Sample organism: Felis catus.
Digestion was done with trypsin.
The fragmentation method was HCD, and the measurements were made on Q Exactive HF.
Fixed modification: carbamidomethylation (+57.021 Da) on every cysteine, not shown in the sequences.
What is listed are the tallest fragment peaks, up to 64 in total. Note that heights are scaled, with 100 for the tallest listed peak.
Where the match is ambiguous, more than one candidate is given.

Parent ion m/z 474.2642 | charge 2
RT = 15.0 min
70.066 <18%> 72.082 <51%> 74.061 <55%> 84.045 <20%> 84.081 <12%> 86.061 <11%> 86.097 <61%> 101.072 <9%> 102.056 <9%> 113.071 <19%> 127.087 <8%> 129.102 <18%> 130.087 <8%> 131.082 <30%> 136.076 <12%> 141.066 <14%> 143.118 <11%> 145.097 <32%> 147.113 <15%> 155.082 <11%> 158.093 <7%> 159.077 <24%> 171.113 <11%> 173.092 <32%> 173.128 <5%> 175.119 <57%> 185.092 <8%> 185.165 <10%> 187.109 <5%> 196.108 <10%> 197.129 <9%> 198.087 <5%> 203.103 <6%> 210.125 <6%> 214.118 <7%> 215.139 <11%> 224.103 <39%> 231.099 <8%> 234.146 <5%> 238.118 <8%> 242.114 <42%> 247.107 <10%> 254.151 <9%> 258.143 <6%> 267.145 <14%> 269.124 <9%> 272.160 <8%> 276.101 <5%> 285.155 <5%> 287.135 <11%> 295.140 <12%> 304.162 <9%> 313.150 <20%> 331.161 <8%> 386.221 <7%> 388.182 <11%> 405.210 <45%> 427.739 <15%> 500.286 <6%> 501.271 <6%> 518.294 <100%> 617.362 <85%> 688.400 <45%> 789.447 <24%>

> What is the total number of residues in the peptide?
Peptide length = 9 residues.

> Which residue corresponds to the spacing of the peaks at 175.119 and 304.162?
The observed gap, 129.043, agrees with the residue mass of glutamate (E), 129.043.

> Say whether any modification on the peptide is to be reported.
Modifications to report: none.

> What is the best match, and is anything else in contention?
GTTAVLTER
How sure: confident, 99%

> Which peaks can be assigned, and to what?
imm(V) at 72.08; imm(T) at 74.06; imm(E-18) at 84.05; imm(L/I) at 86.10; imm(E) at 102.06; a2 at 131.08; b2-18 at 141.07; int(AV-28) at 143.12; int(TA-28) at 145.10; int(TA-18) at 155.08; y1-17 at 158.09; b2 at 159.08; int(AV) at 171.11; int(TA) at 173.09; y1 at 175.12; int(TT-18) at 185.09; int(LT-18) at 197.13; int(TT) at 203.10; int(LT) at 215.14; int(TE) at 231.10; b3-18 at 242.11; int(TAV-18) at 254.15; int(TAV) at 272.16; y2-17 at 287.14; y2 at 304.16; b4-18 at 313.15; b4 at 331.16; y7-18^2 at 386.22; y3-17 at 388.18; y3 at 405.21; y4-18 at 500.29; y4-17 at 501.27; y4 at 518.29; y5 at 617.36; y6 at 688.40; y7 at 789.45

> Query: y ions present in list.
y1, y2, y3, y4, y5, y6 and y7.